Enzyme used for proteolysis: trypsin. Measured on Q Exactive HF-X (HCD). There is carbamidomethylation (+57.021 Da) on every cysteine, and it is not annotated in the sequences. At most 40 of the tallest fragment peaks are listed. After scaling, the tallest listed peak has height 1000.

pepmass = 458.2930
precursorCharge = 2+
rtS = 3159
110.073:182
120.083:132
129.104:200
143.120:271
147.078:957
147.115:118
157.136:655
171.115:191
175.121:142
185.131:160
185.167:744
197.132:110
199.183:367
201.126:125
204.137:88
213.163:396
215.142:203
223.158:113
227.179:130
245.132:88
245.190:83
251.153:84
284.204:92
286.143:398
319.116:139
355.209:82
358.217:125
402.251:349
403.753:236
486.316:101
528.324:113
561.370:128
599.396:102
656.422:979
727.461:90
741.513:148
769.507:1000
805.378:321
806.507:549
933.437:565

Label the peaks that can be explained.
  147.078 y2
  486.316 b4
  599.396 b5
  656.422 b6
  769.507 b7
  741.513 a7
  358.217 int. PFI
  528.324 int. PFIIG
  120.083 F immonium

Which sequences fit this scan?
KPFIIGIAG
Posterior probability: 95%

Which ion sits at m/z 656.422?
Ion b6 is the peak at m/z 656.422: the first 6 residues (KPFIIG), charge 1+.

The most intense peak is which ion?
Peak m/z 769.507 -> b7: the first 7 residues (KPFIIGI), charge 1+.